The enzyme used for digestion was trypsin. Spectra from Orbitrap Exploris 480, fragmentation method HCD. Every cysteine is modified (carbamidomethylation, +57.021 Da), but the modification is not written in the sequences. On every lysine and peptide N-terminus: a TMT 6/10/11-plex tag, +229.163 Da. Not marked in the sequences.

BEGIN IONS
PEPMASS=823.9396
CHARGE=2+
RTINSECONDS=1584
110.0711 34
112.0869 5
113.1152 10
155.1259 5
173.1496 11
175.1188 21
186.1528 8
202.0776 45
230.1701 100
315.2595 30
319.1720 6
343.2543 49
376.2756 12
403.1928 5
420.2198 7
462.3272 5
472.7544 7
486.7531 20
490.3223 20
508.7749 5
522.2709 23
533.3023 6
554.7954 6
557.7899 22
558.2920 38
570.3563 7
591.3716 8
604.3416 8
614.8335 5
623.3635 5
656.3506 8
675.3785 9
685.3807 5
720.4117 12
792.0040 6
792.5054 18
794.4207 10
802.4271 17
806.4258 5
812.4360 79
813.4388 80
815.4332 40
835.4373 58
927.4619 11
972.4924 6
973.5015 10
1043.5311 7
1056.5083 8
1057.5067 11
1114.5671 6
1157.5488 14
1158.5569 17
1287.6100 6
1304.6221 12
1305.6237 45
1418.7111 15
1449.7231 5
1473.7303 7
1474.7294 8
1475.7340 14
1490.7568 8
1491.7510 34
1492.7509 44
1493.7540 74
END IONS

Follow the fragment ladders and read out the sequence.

Converting the precursor at m/z 823.9396 (2+) to neutral mass gives 1645.865 Da.

y series, C-terminal residue first, counted from water plus a proton (19.018):
y1 175.1188: +156.1010 = R
y3 319.1720: +144.0532 = tentatively G + S, order unknown
y4 420.2198: +101.0478 = T
y5 533.3023: +113.0825 = L/I
y6 604.3416: +71.0393 = A
y7 675.3785: +71.0369 = A
y8 812.4360: +137.0575 = H
y9 927.4619: +115.0259 = D
y10 1056.5083: +129.0464 = E
y11 1157.5488: +101.0405 = T
y12 1304.6221: +147.0733 = F
Taking the last y ion from MH+ leaves 342.25 = L/I with the terminal +229.16

Stepping through the b ions from the N-terminus, beginning from a proton (1.007):
b1 343.2543: +342.2470 = L/I with the terminal +229.16
b2 490.3223: +147.0680 = F
b3 591.3716: +101.0493 = T
b4 720.4117: +129.0401 = E
b5 835.4373: +115.0256 = D
b6 972.4924: +137.0551 = H
b7 1043.5311: +71.0387 = A
b8 1114.5671: +71.0360 = A

Together the steps give LFTEDHAALT{144.0532}R, with each open stretch written as its mass. L stands for leucine or isoleucine, which have the same mass.

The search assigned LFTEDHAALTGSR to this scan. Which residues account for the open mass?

The gap of 144.0532 is GS, calculated 144.053.
The peptide's calculated mass is 1645.863 Da.

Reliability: high, 99%
Explained peaks: H immonium = 110.07; R-NH3 immonium = 112.09; y1 = 175.12; intact tag = 230.17; a1 = 315.26; y3 = 319.17; b1 = 343.25; y4-NH3 = 403.19; y4 = 420.22; a2 = 462.33; b6++ = 486.75; b2 = 490.32; b7++ = 522.27; y5 = 533.30; b8++ = 557.79; b3 = 591.37; y6 = 604.34; y7 = 675.38; b4 = 720.41; y8-H2O = 794.42; y8 = 812.44; y8 M+1 = 813.44; b5 = 835.44; y9 = 927.46; b6 = 972.49; b7 = 1043.53; y10 = 1056.51; b8 = 1114.57; y11 = 1157.55; y11 M+1 = 1158.56; y12 = 1304.62